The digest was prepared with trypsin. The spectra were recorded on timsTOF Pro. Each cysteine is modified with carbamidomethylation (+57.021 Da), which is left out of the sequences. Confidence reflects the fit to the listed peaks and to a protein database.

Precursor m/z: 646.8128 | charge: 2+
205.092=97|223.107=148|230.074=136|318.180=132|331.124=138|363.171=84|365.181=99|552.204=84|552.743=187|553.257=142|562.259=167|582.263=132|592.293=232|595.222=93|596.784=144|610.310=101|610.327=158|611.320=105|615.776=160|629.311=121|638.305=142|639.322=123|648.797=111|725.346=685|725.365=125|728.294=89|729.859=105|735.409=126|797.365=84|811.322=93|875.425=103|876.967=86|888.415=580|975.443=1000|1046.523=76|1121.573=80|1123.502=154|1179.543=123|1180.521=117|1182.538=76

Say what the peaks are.
975.443: y8, 725.346: y6, 888.415: y7, 552.743: y9-H2O++, 610.327: y5, 638.305: parent-NH3++, 318.180: b3, 1179.543: y10, 363.171: y6++

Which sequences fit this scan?
LGFSYDFNTTK
Posterior probability: 99%